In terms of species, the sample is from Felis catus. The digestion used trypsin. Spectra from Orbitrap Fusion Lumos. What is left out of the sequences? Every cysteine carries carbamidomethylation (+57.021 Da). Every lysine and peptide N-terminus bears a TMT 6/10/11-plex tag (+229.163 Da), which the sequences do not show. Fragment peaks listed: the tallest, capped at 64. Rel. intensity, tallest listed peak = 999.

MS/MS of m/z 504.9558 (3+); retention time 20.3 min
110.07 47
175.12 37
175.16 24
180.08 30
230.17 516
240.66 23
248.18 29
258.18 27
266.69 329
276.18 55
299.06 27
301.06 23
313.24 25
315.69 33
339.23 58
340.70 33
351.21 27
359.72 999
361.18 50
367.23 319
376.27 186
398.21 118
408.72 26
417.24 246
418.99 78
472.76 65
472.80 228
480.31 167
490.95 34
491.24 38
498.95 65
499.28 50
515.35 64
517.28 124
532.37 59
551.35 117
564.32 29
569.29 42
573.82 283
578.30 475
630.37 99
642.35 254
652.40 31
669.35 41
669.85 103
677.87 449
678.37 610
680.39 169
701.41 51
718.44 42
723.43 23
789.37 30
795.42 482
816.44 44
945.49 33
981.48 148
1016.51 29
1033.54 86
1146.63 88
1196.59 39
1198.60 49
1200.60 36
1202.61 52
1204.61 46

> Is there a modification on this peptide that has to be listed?
No.

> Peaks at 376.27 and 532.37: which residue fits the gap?
It works out to 156.10, which fits arginine (R) (residue mass 156.10).

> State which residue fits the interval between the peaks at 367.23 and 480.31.
Peak-to-peak difference 113.08; matches leucine or isoleucine (L/I), residue mass 113.08.

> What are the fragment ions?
{"y1": 376.27, "y2": 532.37, "y2++": 266.69, "y4": 718.44, "y4++": 359.72, "y5++": 417.24, "y7": 1033.54, "y7++": 517.28, "y8": 1146.63, "y8++": 573.82, "b1": 367.23, "b2": 480.31, "b2++": 240.66, "b3": 551.35, "b3++": 276.18, "b4": 680.39, "b4++": 340.70, "b5": 795.42, "b5++": 398.21, "b7": 981.48, "b7++": 491.24, "b8++": 569.29, "y2-NH3": 515.35, "y2-NH3++": 258.18, "y3-NH3": 630.37, "y3-NH3++": 315.69, "y4-NH3": 701.41, "y4-NH3++": 351.21, "y5-NH3": 816.44, "y5-NH3++": 408.72, "y6-NH3": 945.49, "y7-NH3": 1016.51, "a1": 339.23, "a4": 652.40, "precursor-H2O+++": 498.95, "precursor-NH3+++": 499.28, "Imm-H": 110.07, "cleaved tag": 230.17}

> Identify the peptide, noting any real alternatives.
HIAEDADRK, probability 99%

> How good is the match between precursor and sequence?
That is an error of -0.4 ppm, since the calculated m/z is 504.9560.

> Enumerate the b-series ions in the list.
b1, b2, b3, b4, b5, b7 and b8.

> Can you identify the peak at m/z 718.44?
It is y4 at m/z 718.44: the last 4 residues (ADRK), charge 1+.